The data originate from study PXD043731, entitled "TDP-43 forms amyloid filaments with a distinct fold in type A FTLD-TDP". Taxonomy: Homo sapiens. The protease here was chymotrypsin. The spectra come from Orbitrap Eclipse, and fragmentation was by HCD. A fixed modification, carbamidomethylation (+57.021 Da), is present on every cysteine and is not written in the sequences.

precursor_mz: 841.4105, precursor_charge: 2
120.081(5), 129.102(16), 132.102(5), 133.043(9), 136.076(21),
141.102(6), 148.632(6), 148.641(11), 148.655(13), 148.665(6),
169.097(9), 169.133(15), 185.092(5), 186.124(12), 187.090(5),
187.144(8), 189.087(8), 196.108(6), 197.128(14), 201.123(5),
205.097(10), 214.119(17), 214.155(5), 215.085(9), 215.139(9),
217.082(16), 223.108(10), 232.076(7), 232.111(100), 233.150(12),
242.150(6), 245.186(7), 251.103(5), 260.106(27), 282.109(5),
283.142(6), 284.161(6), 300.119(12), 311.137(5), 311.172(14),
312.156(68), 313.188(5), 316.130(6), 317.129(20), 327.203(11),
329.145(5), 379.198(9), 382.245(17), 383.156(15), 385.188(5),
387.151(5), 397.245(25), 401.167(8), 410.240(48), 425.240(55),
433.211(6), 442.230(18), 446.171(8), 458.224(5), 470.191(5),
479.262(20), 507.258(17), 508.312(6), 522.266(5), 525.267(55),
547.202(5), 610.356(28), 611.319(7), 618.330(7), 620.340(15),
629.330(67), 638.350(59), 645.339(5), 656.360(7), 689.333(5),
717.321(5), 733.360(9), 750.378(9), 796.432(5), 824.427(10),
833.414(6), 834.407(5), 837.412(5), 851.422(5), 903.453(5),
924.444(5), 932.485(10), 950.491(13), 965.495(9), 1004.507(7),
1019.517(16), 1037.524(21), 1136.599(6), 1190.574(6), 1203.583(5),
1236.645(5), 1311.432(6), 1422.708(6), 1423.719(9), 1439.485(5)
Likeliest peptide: CVGETGLGKSTLMDTL
Match confidence: weak, 45%
Next best: CVGETGIGKSTLMDTL (weak, 45%)
I/L variants: identical fragment masses.
Fragment assignments, assuming the first:
- a2, 232.111
- b2, 260.106
- b3, 317.129
- y2, 233.150
- y9, 965.495
- y2-H2O, 215.139
- y14 M+1, 1423.719
- a1, 133.043
- b4, 446.171
- y14, 1422.708
- b7, 717.321
- y1, 132.102
- y12, 1236.645
- b12, 1203.583